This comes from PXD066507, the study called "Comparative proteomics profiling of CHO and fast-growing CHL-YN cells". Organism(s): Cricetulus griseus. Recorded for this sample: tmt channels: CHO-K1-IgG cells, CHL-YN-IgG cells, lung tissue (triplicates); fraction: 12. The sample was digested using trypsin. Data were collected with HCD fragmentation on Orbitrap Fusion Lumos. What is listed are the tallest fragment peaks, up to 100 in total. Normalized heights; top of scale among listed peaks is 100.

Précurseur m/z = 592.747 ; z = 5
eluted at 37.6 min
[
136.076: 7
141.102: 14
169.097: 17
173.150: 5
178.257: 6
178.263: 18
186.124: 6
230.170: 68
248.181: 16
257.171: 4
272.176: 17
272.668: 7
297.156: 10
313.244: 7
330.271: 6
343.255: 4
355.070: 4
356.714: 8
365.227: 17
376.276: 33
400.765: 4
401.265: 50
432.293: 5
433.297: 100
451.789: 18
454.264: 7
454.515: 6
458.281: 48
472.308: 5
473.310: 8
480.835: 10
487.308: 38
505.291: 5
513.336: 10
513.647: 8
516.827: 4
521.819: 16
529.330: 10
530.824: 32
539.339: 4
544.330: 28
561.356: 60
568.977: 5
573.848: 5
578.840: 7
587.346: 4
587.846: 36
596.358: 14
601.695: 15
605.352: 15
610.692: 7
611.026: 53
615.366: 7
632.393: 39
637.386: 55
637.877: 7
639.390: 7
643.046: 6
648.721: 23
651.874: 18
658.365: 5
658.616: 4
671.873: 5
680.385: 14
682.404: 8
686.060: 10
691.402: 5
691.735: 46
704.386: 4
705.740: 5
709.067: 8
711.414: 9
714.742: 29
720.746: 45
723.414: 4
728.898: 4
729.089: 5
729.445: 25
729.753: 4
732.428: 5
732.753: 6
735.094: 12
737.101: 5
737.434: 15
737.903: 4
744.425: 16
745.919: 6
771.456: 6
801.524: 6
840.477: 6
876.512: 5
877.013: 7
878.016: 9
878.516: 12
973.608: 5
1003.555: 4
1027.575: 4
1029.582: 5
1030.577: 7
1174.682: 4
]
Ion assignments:
m/z 376.276: y1
m/z 433.297: y2
m/z 561.356: y3
m/z 632.393: y4
m/z 729.445: y5
m/z 365.227: y5(2+)
m/z 801.524: b3
m/z 401.265: b3(2+)
m/z 451.789: b4(2+)
m/z 973.608: b5
m/z 487.308: b5(2+)
m/z 530.824: b6(2+)
m/z 1174.682: b7
m/z 587.846: b7(2+)
m/z 651.874: b8(2+)
m/z 680.385: b9(2+)
m/z 611.026: b11(3+)
m/z 648.721: b12(3+)
m/z 691.735: b13(3+)
m/z 720.746: b14(3+)
m/z 744.425: b15(3+)
m/z 544.330: y3-NH3
m/z 272.668: y3-NH3(2+)
m/z 615.366: y4-NH3
m/z 356.714: y5-NH3(2+)
m/z 521.819: b6-H2O(2+)
m/z 578.840: b7-H2O(2+)
m/z 671.873: b9-NH3(2+)
m/z 728.898: b10-NH3(2+)
m/z 141.102: internal AP-CO
m/z 169.097: internal AP
m/z 297.156: internal PAQ
m/z 472.308: internal NK(+229.16)
m/z 529.330: internal GNK(+229.16)
m/z 230.170: intact tag
Shortlist:
#1 (+229.16)-K(+229.16)VDTASNQGNK(+229.16)LESAPAQGK(+229.16) | 99%
Mods: a TMT 6/10/11-plex tag on the N-terminus, a TMT 6/10/11-plex tag on K1, a TMT 6/10/11-plex tag on K11 and a TMT 6/10/11-plex tag on K20
Elemental formula: C116[13C]16H223N31[15N]4O40
Intensity explained: 61%
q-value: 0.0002
Precursor neutral mass: 2958.699 Da
Order not shown by the fragments: K1-D3, N10-K11